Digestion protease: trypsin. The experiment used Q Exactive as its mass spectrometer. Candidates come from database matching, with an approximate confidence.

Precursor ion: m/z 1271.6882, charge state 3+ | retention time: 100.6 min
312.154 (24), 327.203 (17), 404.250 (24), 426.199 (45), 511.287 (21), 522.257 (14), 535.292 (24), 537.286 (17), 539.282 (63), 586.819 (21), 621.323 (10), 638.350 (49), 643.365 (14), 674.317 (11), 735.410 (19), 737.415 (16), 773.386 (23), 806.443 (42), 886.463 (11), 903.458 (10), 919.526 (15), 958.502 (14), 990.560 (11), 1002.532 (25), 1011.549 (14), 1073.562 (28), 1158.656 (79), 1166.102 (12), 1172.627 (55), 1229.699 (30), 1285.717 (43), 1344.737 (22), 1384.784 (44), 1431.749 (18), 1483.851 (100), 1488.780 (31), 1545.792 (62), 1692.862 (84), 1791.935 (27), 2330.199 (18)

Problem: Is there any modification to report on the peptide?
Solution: No, none to report.

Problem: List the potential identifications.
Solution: TLGKPENYVAVIVVPDVNLVFGGSDAPAAIASLMSIGK (very strong)

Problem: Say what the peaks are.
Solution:
1483.851  b14
1692.862  y18
1158.656  y12
539.282  int PDVNL
1545.792  y17
1172.627  b11
638.350  int PDVNLV
426.199  int PDVN
1384.784  b13
1285.717  b12
806.443  y8
1488.780  y16
1229.699  y13
1073.562  b10
1791.935  y19
1002.532  b9
312.154  int VPD
535.292  y5
404.250  y4
1344.737  y14
511.287  int PAAIAS
586.819  b11^2
735.410  y7
1431.749  y15
2330.199  y24
537.286  b10^2
327.203  int VNL
919.526  y9
643.365  b12^2
990.560  y10
674.317  int PENYVA
903.458  b8

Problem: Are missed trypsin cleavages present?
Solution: It has none.

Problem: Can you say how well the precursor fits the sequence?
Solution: With a calculated m/z of 1271.6884, the error comes to -0.2 ppm.